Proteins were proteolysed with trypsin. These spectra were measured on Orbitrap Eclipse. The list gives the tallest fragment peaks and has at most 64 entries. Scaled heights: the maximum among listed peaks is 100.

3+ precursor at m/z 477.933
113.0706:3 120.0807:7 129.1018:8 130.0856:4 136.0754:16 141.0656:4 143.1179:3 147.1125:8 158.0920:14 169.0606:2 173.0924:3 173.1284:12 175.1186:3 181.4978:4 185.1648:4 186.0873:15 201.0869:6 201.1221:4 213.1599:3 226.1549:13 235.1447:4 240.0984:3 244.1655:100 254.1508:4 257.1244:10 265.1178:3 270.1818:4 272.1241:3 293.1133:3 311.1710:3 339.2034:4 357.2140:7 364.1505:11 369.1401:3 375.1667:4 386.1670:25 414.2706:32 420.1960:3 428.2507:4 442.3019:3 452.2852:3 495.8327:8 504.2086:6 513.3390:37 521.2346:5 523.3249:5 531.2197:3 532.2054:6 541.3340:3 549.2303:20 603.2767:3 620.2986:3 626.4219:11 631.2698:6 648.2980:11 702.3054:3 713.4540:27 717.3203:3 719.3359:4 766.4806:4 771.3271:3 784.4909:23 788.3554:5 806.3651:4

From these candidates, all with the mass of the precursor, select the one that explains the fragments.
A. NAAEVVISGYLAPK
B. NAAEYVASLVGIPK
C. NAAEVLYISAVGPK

NAAEYVASLVGIPK, choice B.

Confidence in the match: high
Peak annotations:
129.1018  y(1)-H2O
130.0856  y(1)-NH3
136.0754  imm(Y)
147.1125  y(1)
158.0920  a(2)
169.0606  b(2)-NH3
173.0924  int. AE-CO
173.1284  int. SL-CO
185.1648  int. LV-CO
186.0873  b(2)
201.0869  int. AE
201.1221  int. SL
213.1599  int. LV
226.1549  y(2)-H2O
240.0984  b(3)-NH3
244.1655  y(2)
257.1244  b(3)
265.1178  int. EY-CO
270.1818  int. LVG
272.1241  int. AAE
293.1133  int. EY
357.2140  int. SLVG
364.1505  int. AEY
369.1401  b(4)-NH3
386.1670  b(4)
414.2706  y(4)
513.3390  y(5)
521.2346  a(5)
531.2197  b(5)-H2O
532.2054  b(5)-NH3
549.2303  b(5)
620.2986  a(6)
626.4219  y(6)
631.2698  b(6)-NH3
648.2980  b(6)
702.3054  b(7)-NH3
713.4540  y(7)
719.3359  b(7)
766.4806  y(8)-H2O
784.4909  y(8)
788.3554  b(8)-H2O
806.3651  b(8)